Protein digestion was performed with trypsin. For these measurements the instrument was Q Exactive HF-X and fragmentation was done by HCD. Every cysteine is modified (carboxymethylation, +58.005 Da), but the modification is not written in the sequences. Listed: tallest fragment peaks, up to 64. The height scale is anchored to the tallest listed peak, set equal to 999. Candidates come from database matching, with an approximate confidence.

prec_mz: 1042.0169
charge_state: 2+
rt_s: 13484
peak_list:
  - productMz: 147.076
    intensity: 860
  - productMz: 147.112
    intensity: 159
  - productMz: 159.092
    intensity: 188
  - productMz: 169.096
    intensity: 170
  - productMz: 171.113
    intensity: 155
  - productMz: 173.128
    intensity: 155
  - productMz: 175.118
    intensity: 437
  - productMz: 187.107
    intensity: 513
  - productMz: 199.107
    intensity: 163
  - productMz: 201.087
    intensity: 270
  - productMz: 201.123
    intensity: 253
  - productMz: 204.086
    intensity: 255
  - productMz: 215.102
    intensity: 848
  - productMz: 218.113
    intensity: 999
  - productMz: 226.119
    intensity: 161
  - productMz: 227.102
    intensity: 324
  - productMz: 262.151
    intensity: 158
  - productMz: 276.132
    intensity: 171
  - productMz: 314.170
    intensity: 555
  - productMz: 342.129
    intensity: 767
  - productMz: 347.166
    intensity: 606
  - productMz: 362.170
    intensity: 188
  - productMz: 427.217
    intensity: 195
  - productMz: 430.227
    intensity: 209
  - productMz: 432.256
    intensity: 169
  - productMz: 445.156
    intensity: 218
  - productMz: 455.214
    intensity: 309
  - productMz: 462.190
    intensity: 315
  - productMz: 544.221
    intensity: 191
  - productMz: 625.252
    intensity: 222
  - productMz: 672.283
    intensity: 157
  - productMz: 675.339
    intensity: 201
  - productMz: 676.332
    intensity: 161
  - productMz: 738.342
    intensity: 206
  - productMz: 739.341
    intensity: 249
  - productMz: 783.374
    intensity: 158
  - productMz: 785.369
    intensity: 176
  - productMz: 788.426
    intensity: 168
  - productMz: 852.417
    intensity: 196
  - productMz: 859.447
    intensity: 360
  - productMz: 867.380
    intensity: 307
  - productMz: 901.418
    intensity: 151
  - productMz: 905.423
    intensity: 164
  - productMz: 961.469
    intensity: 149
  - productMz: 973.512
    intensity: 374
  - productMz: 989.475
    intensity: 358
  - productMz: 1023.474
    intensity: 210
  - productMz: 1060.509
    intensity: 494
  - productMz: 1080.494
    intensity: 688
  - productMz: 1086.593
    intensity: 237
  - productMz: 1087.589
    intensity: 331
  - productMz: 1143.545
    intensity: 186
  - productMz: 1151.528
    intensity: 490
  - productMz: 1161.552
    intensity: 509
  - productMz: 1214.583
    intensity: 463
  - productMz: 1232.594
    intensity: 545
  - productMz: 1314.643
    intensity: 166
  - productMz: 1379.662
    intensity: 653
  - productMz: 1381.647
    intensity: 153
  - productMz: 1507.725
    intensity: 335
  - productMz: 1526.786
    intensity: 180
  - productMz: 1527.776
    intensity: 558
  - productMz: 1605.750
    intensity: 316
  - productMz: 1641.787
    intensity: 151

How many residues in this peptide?
Residues: 19.

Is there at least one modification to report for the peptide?
Modifications to report: none.

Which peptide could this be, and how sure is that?
DVVFDYLHATAFQGTSLAQ (confidence 99%)

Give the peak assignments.
y1: 147.08
int. SL-CO: 173.13
a2: 187.11
y2-NH3: 201.09
int. SL: 201.12
b2: 215.10
y2: 218.11
int. FQ: 276.13
b3: 314.17
int. VFD: 362.17
b6: 739.34
b7: 852.42
y9-NH3: 905.42
b8: 989.48
b9: 1060.51
b10-H2O: 1143.55
b10: 1161.55
b11-H2O: 1214.58
b11: 1232.59
b12: 1379.66
b13: 1507.73
y15-NH3: 1605.75

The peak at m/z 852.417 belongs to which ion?
The signal at m/z 852.417 corresponds to b7, namely the first 7 residues (DVVFDYL), charge 1+.

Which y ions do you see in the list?
y1 and y2.

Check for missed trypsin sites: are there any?
Zero missed sites.

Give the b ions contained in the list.
b2, b3, b6, b7, b8, b9, b10, b11, b12 and b13.